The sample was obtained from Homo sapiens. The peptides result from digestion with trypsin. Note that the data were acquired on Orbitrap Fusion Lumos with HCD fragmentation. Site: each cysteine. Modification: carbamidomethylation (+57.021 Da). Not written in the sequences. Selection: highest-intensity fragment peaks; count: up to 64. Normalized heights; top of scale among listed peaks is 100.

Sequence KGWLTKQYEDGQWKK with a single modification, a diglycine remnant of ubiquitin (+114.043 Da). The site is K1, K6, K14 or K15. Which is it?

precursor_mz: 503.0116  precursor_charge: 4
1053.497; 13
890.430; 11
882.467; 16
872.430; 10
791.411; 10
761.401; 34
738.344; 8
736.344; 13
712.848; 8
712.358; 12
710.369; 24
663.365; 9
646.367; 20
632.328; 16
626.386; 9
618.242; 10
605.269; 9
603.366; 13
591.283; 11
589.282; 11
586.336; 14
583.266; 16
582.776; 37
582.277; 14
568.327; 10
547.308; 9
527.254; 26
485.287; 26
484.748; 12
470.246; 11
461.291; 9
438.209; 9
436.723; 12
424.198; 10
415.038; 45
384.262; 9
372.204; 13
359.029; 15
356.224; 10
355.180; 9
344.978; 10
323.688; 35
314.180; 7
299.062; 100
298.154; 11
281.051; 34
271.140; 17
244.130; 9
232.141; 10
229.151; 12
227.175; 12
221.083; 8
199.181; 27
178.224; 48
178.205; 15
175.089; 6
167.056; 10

It is on K6, making the peptide KGWLTK(gg)QYEDGQWKK. Putting the modification on K6 matches b3+ at 372.204, b4+ at 485.287 and b5+ at 586.336; putting it on K1 does not. Evidence: y5++ at 323.688, y8++ at 527.254 and y6+ at 761.401. Fits K6. Does not fit K14. The observation of y5++ at 323.688, y8++ at 527.254 and y6+ at 761.401 is consistent with K6 and inconsistent with K15.

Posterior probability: 99%
Peak assignments: 323.688 y5++, 355.180 b3-NH3+, 372.204 b3+, 461.291 y3+, 485.287 b4+, 527.254 y8++, 568.327 b5-H2O+, 582.277 y9-H2O++, 582.776 y9-NH3++, 586.336 b5+, 591.283 y9++, 646.367 y5+, 712.358 y10++, 761.401 y6+, 872.430 y7-H2O+, 890.430 y7+, 1053.497 y8+